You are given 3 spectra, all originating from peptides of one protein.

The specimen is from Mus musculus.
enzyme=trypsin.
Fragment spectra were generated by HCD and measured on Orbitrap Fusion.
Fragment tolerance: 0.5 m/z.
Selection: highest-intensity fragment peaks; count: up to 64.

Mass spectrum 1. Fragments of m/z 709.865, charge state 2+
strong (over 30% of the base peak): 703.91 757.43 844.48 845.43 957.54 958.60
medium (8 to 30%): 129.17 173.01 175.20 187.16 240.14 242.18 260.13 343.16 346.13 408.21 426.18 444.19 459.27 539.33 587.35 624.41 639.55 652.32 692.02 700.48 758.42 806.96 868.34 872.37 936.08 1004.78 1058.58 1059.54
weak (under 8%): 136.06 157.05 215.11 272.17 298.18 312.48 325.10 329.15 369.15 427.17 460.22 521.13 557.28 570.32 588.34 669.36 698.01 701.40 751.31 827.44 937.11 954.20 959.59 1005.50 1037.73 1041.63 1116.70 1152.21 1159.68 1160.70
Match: DGSTTLSGIQLGNR
Match probability: 99%
Could also be: none
Annotated peaks:
  157.05 y1-H2O
  173.01 b2
  175.20 y1
  242.18 b3-H2O
  260.13 b3
  272.17 y2-NH3
  329.15 y3-NH3
  343.16 b4-H2O
  346.13 y3
  444.19 b5-H2O
  459.27 y4
  460.22 y4 isotope
  557.28 b6-H2O
  570.32 y5-NH3
  587.35 y5
  588.34 y5 isotope
  652.32 y13^2+
  700.48 y6
  757.43 y7
  758.42 y7 isotope
  827.44 y8-NH3
  844.48 y8
  845.43 y8 isotope
  957.54 y9
  1041.63 y10-NH3
  1058.58 y10
  1059.54 y10 isotope
  1159.68 y11
  1160.70 y11 isotope

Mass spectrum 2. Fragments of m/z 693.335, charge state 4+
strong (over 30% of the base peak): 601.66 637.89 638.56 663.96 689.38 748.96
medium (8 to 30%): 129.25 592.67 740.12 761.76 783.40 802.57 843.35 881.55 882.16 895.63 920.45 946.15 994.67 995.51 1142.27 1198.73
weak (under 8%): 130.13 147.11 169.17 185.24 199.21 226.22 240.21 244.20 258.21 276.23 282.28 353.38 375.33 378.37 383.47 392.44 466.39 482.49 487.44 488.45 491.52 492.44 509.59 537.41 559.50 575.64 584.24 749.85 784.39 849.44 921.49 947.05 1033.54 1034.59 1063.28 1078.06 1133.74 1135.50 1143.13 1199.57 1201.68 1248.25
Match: KDSVESHPTWVDDTRIDADDIVEK
Match probability: 99%
Could also be: none
Annotated peaks:
  129.25 y1-H2O
  147.11 y1
  226.22 b2-H2O
  244.20 b2
  258.21 y2-H2O
  276.23 y2
  375.33 y3
  488.45 y4
  584.24 b10^2+
  637.89 y11^2+
  740.12 b13-H2O^2+
  748.96 b13^2+
  761.76 b20^3+
  783.40 b7
  784.39 b7 isotope
  802.57 y14^2+
  843.35 y22^3+
  881.55 y23^3+
  895.63 y15^2+
  946.15 y16^2+
  994.67 y17^2+
  1063.28 y18^2+
  1142.27 b20^2+
  1198.73 b21^2+
  1248.25 b22^2+

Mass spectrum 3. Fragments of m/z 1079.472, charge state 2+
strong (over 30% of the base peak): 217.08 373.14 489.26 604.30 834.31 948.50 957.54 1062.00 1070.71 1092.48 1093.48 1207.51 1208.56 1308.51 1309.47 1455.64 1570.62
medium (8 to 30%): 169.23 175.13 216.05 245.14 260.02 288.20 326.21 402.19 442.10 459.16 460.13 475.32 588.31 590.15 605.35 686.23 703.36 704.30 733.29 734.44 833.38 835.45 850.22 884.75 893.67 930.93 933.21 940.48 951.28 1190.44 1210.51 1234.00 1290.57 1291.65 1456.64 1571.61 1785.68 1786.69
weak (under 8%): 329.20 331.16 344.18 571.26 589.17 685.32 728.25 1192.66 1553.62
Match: IMQSQDFTDGSNTEDSNLR
Match probability: 99%
Could also be: none
Annotated peaks:
  175.13 y1
  217.08 a2
  245.14 b2
  288.20 y2
  373.14 b3
  402.19 y3
  442.10 b4-H2O
  460.13 b4
  489.26 y4
  571.26 b5-NH3
  588.31 b5
  589.17 b5 isotope
  604.30 y5
  605.35 y5 isotope
  685.32 b6-H2O
  686.23 b6-NH3
  703.36 b6
  704.30 b6 isotope
  728.25 y13^2+
  733.29 y6
  734.44 y6 isotope
  833.38 b7-NH3
  834.31 y7
  835.45 y7 isotope
  850.22 b7 or y15^2+
  893.67 y16^2+
  948.50 y8
  951.28 b8
  957.54 y17^2+
  1070.71 prec-H2O^2+
  1092.48 y10
  1093.48 y10 isotope
  1190.44 y11-NH3
  1192.66 b11-H2O
  1207.51 y11
  1208.56 y11 isotope
  1210.51 b11
  1290.57 y12-H2O
  1291.65 y12-H2O isotope
  1308.51 y12
  1309.47 y12 isotope
  1455.64 y13
  1456.64 y13 isotope
  1553.62 y14-NH3
  1570.62 y14
  1571.61 y14 isotope
  1785.68 y16
  1786.69 y16 isotope

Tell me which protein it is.
Early estrogen-induced gene 1 protein (Eeig1, Q78T81).

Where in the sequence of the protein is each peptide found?
KDSVESHPTWVDDTRIDADDIVEK (317-340), IMQSQDFTDGSNTEDSNLR (341-359), DGSTTLSGIQLGNR (365-378).

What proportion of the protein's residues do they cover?
15% (57 of 392 residues).